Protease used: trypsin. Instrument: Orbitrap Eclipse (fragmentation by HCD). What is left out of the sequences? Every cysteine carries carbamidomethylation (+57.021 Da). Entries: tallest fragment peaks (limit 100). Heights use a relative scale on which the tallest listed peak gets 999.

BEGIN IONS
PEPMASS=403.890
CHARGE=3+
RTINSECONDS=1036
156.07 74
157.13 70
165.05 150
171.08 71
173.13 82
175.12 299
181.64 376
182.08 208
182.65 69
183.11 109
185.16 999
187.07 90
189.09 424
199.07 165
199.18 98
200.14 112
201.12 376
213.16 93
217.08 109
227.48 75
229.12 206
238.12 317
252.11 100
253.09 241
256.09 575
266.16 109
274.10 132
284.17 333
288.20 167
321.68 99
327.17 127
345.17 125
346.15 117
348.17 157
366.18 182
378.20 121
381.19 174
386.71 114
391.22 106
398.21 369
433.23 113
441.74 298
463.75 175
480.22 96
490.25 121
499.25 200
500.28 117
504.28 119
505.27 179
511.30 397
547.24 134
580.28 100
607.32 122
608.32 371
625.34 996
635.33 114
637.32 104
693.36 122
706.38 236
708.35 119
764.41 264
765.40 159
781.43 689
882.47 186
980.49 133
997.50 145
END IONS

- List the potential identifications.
  VIDTGVNINHK [high, 99%]

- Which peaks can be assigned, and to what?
  a2 185.16, internal DT-CO 189.09, internal DT-H2O 199.07, internal ID-CO 201.12, b2 213.16, internal DT 217.08, internal ID 229.12, internal NH 252.11, internal DTG-H2O 256.09, y2-H2O 266.16, internal DTG 274.10, y2 284.17, y3-NH3 381.19, y7^2 391.22, y3 398.21, y8-NH3^2 433.23, y8^2 441.74, y9-H2O^2 490.25, y9^2 499.25, y4 511.30, y5-NH3 608.32, y5 625.34, y7-NH3 764.41, y7 781.43, y8 882.47, y9 997.50